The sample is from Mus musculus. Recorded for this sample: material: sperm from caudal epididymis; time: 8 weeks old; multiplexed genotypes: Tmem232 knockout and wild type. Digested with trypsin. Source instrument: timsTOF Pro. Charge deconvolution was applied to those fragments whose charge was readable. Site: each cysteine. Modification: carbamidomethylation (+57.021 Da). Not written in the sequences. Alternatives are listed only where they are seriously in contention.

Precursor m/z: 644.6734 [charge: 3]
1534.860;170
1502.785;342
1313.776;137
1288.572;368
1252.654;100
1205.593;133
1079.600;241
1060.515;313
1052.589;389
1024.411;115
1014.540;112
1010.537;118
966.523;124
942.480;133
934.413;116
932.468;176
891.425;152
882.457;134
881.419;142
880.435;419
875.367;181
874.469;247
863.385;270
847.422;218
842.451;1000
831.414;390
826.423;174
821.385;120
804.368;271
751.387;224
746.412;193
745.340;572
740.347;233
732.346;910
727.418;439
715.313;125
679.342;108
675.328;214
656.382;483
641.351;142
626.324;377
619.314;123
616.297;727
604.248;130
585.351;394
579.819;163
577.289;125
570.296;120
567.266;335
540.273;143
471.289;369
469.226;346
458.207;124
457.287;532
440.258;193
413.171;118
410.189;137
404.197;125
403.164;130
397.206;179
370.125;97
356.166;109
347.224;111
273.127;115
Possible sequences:
1. NPFAHLAEPLDAAQPGKR, probability 99%
Mods: none
Elemental formula: C86H134N26O25
Error: -1.5 ppm
Cleavages seen: 10 of 17
Source protein: Cytoplasmic aconitate hydratase (Aco1, P28271)
Location: 3-20
Protein's organism: Mus musculus
Precursor neutral mass: 1930.998 Da
Peak annotations: 397.206 internal PLDA, 440.258 y4-NH3, 457.287 y4, 567.266 b5, 585.351 y5, 656.382 y6, 727.418 y7, 751.387 b7, 842.451 y8, 880.435 b8, 1052.589 y10, 1205.593 b11, 1252.654 y12, 1502.785 y14